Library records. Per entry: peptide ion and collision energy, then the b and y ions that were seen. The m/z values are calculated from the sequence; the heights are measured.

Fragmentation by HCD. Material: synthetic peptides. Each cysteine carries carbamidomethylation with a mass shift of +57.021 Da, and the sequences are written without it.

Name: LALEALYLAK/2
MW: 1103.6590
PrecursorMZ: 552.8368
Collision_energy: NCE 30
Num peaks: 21
147.11 7 y1
185.13 100 b2
218.15 11 y2
298.21 16 b3
304.19 1 y5++
331.23 14 y3
404.23 1 y7++
427.26 8 b4
460.78 20 y8++
494.30 20 y4
496.29 1 y9++
498.29 6 b5
607.38 17 y5
611.38 2 b6
678.42 66 y6
774.44 4 b7
807.46 65 y7
887.52 1 b8
920.55 71 y8
958.56 1 b9
991.58 29 y9

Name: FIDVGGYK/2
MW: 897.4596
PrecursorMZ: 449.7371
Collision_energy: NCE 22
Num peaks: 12
147.11 1 y1
261.16 20 b2
310.18 1 y2
367.20 1 y3
376.19 6 b3
424.22 7 y4
475.26 1 b4
523.29 7 y5
532.28 1 b5
589.30 1 b6
638.31 100 y6
751.40 13 y7

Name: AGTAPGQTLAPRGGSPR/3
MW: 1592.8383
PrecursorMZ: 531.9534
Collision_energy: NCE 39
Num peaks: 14
129.07 7 b2
175.12 27 y1
230.11 11 b3
363.70 3 y7++
399.22 6 y8++
455.76 6 y9++
473.25 6 y5
506.29 12 y10++
570.32 12 y11++
598.83 38 y12++
647.35 100 y13++
682.87 10 y14++
710.37 4 b16++
797.44 4 y8

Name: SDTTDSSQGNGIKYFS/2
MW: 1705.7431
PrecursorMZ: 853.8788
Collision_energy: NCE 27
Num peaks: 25
203.07 25 b2
253.12 49 y2
304.11 38 b3
405.16 15 b4
416.18 15 y3
520.19 31 b5
544.28 100 y4
607.22 19 b6
657.36 32 y5
694.25 5 b7
714.38 24 y6
727.82 25 b14++
801.36 18 b15++
822.31 9 b8
828.43 6 y7
885.45 52 y8
1013.51 18 y9
1050.40 18 b11
1100.54 43 y10
1163.48 40 b12
1187.57 46 y11
1291.58 17 b13
1302.60 38 y12
1403.64 19 y13
1454.64 28 b14

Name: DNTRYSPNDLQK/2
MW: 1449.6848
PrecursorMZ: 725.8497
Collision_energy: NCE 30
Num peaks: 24
147.11 28 y1
230.08 5 b2
275.17 20 y2
331.12 1 b3
388.26 24 y3
417.69 1 b7++
474.71 3 b8++
487.23 8 b4
503.28 5 y4
532.23 24 b9++
588.77 4 b10++
611.31 3 y10++
650.29 6 b5
652.80 5 b11++
668.34 40 y11++
714.38 13 y6
737.32 35 b6
801.41 6 y7
834.37 2 b7
948.42 16 b8
964.47 6 y8
1063.44 100 b9
1176.53 49 b10
1304.59 32 b11

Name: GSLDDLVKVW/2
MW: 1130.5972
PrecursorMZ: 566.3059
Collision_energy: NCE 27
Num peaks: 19
145.06 16 b2
205.10 91 y1
258.14 8 b3
304.17 47 y2
373.17 28 b4
414.73 2 b8++
432.26 87 y3
488.20 15 b5
494.28 19 y8++
531.33 71 y4
537.80 2 y9++
601.28 22 b6
644.41 32 y5
700.35 34 b7
759.44 60 y6
828.45 12 b8
874.47 100 y7
927.51 84 b9
987.55 13 y8

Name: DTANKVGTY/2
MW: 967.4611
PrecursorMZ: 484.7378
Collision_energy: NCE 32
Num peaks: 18
182.08 87 y1
217.08 72 b2
283.13 23 y2
284.16 1 y5++
288.12 4 b3
340.15 4 y3
376.70 3 y7++
394.20 3 b8++
402.16 6 b4
439.22 8 y4
530.26 4 b5
567.31 46 y5
629.33 13 b6
681.36 84 y6
686.35 10 b7
752.39 100 y7
787.39 8 b8
853.44 1 y8

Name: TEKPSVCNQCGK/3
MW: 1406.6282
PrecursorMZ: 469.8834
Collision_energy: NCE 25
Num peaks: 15
147.11 6 y1
204.13 13 y2
231.10 19 b2
303.64 8 y5++
364.16 19 y3
383.65 32 y6++
401.69 10 b7++
492.22 12 y4
525.23 20 y9++
543.28 18 b5
589.28 100 y10++
606.27 47 y5
642.35 16 b6
653.80 19 y11++
766.30 45 y6

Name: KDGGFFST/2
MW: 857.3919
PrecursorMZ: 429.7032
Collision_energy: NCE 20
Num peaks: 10
120.07 61 y1
207.10 46 y2
244.13 5 b2
326.66 3 b6++
354.17 4 y3
358.17 1 b4
370.17 7 b7++
505.24 26 b5
652.31 100 b6
739.34 72 b7

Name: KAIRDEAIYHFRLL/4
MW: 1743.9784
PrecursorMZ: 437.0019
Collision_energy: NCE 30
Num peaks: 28
132.10 2 y1
200.14 1 b2
245.19 1 y2
274.68 1 y4++
292.68 1 b5++
313.22 1 b3
343.21 19 y5++
357.20 1 b6++
392.72 3 b7++
399.88 1 b10+++
401.29 6 y3
424.74 9 y6++
449.26 6 b8++
478.26 3 y11+++
481.28 2 y7++
500.94 1 b12+++
515.96 18 y12+++
516.80 5 y8++
530.79 3 b9++
539.64 100 y13+++
548.36 41 y4
581.32 1 y9++
599.32 1 b10++
638.84 1 y10++
685.41 16 y5
784.43 2 b7
848.48 6 y6
897.52 2 b8

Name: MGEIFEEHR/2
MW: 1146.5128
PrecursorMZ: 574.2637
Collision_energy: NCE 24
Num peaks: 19
175.12 8 y1
189.07 16 b2
312.18 14 y2
318.11 64 b3
359.17 1 y5++
415.71 12 y6++
431.20 15 b4
441.22 14 y3
480.23 15 y7++
508.74 32 y8++
570.26 34 y4
578.26 4 b5
707.31 3 b6
717.33 100 y5
830.42 36 y6
836.35 2 b7
959.46 9 y7
973.41 5 b8
1016.48 26 y8